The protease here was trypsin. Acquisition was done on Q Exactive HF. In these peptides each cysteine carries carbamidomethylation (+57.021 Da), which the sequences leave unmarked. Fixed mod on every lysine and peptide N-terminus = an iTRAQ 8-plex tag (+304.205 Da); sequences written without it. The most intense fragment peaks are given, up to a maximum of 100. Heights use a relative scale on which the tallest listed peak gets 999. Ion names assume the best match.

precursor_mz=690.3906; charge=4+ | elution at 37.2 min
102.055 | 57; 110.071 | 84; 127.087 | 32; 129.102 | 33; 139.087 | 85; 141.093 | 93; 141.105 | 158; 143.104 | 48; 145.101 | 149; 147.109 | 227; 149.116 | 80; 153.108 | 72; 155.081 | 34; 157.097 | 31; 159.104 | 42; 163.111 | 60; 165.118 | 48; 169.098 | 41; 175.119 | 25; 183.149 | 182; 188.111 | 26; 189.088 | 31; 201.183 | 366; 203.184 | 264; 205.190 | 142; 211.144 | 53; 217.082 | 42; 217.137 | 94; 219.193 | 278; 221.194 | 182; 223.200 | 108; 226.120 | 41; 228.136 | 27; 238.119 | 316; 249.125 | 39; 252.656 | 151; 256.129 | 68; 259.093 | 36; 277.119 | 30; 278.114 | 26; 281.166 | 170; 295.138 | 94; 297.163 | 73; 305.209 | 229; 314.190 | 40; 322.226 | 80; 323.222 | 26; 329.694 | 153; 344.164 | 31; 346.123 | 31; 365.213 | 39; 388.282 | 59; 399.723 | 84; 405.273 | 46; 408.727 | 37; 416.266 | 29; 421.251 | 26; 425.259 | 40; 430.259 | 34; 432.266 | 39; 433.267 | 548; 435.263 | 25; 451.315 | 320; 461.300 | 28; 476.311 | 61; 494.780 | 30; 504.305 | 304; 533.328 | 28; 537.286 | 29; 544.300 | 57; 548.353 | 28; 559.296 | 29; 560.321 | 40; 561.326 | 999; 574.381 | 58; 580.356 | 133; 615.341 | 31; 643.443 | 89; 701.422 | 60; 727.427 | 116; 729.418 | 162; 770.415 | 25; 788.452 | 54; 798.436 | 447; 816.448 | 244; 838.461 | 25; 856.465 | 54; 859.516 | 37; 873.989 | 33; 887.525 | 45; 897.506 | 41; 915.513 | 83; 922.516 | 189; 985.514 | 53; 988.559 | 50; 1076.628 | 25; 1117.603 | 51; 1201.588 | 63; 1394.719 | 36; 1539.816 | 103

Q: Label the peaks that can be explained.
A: 102.055: immonium E; 127.087: int(GP-CO); 155.081: int(GP); 169.098: int(PA); 183.149: int(PL-CO); 189.088: int(SE-CO); 211.144: int(PL); 217.082: int(SE); 226.120: int(AGP); 238.119: int(PAS-H2O); 256.129: int(PAS); 259.093: int(EE); 277.119: int(EF); 305.209: tag ion; 346.123: int(SEE); 405.273: a1; 433.267: b1; 451.315: y1; 476.311: a2; 504.305: b2; 533.328: a3; 544.300: b3-NH3; 561.326: b3; 580.356: y2; 615.341: y10³⁺; 643.443: int(PLK); 701.422: a5; 727.427: y3; 729.418: b5; 788.452: a6; 798.436: b6-H2O; 816.448: b6; 838.461: y4-H2O; 856.465: y4; 859.516: int(PLKSE); 873.989: y9²⁺; 887.525: b12²⁺; 897.506: b7-H2O; 915.513: b7; 922.516: y10²⁺; 985.514: y5; 988.559: int(PLKSEE); 1201.588: y7

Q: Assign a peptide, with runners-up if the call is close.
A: QAGPASVPLKSEEEFEK (prob. 0.99)

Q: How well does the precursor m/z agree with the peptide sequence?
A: The expected m/z is 690.3902, making the error +0.6 ppm.

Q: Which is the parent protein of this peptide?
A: Protein disulfide-isomerase (A0A8C2RAB3), residues 131 to 147 (other genes whose proteins hold it: 2).

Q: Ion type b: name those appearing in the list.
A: b1, b2, b3, b5, b6, b7 and b12.